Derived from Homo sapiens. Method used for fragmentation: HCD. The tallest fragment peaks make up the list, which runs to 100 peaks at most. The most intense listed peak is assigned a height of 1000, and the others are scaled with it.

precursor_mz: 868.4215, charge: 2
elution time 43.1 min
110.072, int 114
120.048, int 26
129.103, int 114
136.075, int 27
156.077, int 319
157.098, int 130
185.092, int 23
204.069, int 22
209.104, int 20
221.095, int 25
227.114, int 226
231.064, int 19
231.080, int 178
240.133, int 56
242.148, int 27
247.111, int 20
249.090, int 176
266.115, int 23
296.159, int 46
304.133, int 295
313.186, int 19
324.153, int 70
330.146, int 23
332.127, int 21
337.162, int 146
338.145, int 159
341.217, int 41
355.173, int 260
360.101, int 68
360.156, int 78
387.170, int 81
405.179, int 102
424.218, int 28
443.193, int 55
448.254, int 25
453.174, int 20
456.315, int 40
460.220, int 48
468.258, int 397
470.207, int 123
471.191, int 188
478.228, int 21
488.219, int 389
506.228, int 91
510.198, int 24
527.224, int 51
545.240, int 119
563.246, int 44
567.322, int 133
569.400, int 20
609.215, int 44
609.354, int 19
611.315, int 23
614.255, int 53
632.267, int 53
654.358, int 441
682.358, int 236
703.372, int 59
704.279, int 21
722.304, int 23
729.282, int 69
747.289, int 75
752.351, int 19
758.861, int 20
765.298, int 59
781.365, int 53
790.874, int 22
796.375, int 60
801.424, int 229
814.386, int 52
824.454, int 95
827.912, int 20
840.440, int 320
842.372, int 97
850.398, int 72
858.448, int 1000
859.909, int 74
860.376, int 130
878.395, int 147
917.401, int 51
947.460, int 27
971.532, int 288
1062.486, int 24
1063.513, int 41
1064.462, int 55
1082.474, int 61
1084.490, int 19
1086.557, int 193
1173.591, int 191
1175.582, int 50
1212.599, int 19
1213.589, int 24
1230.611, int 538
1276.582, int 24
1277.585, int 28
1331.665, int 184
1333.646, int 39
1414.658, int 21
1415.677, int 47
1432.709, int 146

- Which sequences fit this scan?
  1) GVM(+15.99)TTGSDIGFSVIQAH (prob. 0.99)

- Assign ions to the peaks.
  858.45: y8, 1230.61: y12, 654.36: y6, 468.26: y4, 488.22: b5-H2O, 840.44: y8-H2O, 156.08: y1, 304.13: b3, 971.53: y9, 355.17: y3, 801.42: y7, 227.11: y2, 1086.56: y10, 1173.59: y11, 1331.67: y13, 231.08: int M(+15.99)T-H2O, 249.09: int M(+15.99)T, 338.15: y3-NH3, 878.40: b9, 1432.71: y14, 337.16: y3-H2O, 567.32: y5, 157.10: b2, 860.38: b9-H2O, 545.24: b6-H2O, 129.10: a2, 110.07: immonium H, 405.18: b4, 506.23: b5, 387.17: b4-H2O, 859.91: precursor-NH3++, 850.40: a9, 1082.47: b11, 240.13: b3-CH4SO, 781.37: y15-H2O++, 632.27: b7-H2O, 917.40: b10-H2O, 1415.68: y14-NH3, 563.25: b6, 341.22: int VIQ, 242.15: int IQ, 221.10: int M(+15.99)T-CO, 1213.59: y12-NH3, 209.10: y2-H2O, 247.11: int VM(+15.99), 313.19: int IQA, 1212.60: y12-H2O

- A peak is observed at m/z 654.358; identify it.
  Assignment for m/z 654.358: y6, i.e. the last 6 residues (SVIQAH), charge 1+.

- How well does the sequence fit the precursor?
  The computed m/z is 868.4196; the error is therefore +2.2 ppm.

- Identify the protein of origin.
  Nuclear pore membrane glycoprotein 210 (NUP210, Q8TEM1), residues 501 to 517.

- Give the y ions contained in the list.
  y1, y2, y3, y4, y5, y6, y7, y8, y9, y10, y11, y12, y13 and y14.